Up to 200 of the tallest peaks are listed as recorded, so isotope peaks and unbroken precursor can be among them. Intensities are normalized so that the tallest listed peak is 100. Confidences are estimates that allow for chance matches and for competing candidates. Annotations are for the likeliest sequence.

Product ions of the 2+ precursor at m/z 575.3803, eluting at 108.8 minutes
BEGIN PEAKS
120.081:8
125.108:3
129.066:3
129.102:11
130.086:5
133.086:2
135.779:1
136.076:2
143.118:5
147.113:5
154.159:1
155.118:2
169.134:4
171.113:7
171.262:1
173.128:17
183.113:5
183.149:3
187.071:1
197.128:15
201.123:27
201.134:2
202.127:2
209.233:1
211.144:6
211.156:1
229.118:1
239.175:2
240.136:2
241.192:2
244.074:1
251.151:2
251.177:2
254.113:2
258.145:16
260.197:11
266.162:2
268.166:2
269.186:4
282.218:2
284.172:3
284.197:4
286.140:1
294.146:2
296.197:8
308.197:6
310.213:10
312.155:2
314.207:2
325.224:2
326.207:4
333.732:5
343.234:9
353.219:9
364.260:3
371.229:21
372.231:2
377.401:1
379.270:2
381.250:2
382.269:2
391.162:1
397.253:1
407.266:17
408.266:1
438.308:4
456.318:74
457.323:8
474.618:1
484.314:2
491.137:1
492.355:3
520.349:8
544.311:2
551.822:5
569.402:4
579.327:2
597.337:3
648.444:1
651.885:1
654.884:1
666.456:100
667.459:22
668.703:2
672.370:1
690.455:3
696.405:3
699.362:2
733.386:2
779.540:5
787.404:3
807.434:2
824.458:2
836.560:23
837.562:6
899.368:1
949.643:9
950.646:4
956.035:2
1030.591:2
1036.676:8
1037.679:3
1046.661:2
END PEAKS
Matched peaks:
  129.102 y1-H2O
  130.086 y1-NH3
  143.118 int LG-CO
  147.113 y1
  169.134 int PV-CO
  171.113 int LG
  173.128 a2
  183.113 b2-H2O
  183.149 int IP-CO
  197.128 int PV
  201.123 b2
  202.127 b2 13C
  211.144 int IP
  240.136 int SLG-H2O
  258.145 int SLG
  260.197 y2
  268.166 int GIP
  284.197 int LGI
  296.197 b3-H2O
  308.197 int PLP
  310.213 int LPV
  314.207 b3
  333.732 y6++
  343.234 a4
  353.219 b4-H2O
  371.229 b4
  372.231 b4 13C
  381.250 int LGIP
  407.266 int PLPV
  408.266 int PLPV 13C
  438.308 y4-H2O
  456.318 y4
  457.323 y4 13C
  484.314 b5
  520.349 int PLPVI
  569.402 y5
  666.456 y6
  667.459 y6 13C
  779.540 y7
  836.560 y8
  837.562 y8 13C
  949.643 y9
  950.646 y9 13C
  1036.676 y10
  1037.679 y10 13C
Candidates:
1. LSLGIPLPVIK - fairly confident, 90%
Calculated mass: 1148.7533 Da | Precursor mass error: -6.3 ppm | Matched intensity: 81% | Cleavages seen: 9 of 10 | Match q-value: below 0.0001 | Observed mass: 1148.746 Da | Residues the ladder does not order: P8-V9

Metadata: In terms of species, the sample is from Trichoplusia ni. Experimental condition: strain: High Five cells; material: purified recombinant human UBR4/KCMF1/CALM1 complex with copurified insect proteins; extract: HisTrap affinity and size-exclusion purification. The proteins had been digested by trypsin. Fragmentation: HCD; instrument: Orbitrap Exploris 480.